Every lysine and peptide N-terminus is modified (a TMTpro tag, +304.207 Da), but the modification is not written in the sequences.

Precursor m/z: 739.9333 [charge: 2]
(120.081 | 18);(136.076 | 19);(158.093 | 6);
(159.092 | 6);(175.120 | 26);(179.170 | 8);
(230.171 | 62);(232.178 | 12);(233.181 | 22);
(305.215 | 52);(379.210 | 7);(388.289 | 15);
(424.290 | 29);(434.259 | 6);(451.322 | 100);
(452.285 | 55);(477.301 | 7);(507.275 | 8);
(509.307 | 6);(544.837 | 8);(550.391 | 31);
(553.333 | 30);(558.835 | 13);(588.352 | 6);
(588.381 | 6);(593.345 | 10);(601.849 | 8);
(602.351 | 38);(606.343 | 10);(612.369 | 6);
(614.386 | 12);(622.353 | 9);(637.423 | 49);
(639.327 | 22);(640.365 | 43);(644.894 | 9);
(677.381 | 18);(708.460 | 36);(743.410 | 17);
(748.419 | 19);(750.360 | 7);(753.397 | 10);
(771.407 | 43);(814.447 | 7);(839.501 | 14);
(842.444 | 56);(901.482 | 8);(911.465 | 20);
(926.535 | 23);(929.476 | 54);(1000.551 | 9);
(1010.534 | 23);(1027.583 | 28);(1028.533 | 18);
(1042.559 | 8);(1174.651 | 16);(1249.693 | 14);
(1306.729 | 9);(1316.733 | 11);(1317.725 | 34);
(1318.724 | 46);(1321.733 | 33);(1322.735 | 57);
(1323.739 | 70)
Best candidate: FTSMASVK
Match probability: 99%
Also possible: nothing close
Mods: only the fixed ones
Calculated mass: 1477.8460 Da
Bonds covered: 7 of 7
Protein: FAT atypical cadherin 1 (Fat1, A0A1L1SQU7)
Protein positions: 1984-1991
Taxon: Mus musculus
Measured neutral mass: 1477.852 Da
Peak identities:
imm. F 120.081
tag ion 305.215
a1 424.290
y1 451.322
b1 452.285
y2 550.391
b2 553.333
a3 612.369
b3-H2O 622.353
y3 637.423
b3 640.365
y4 708.460
a4 743.410
b4-H2O 753.397
b4 771.407
a5 814.447
y5 839.501
b5 842.444
a6 901.482
b6-H2O 911.465
y6 926.535
b6 929.476
b7-H2O 1010.534
y7 1027.583

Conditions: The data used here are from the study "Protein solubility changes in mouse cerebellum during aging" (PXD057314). Organism(s): Mus musculus. Sample conditions: run type: fraction series; material: cerebellum; fraction: 30. Proteolysis: trypsin. Spectra were acquired by HCD fragmentation; the instrument was Orbitrap Exploris 480.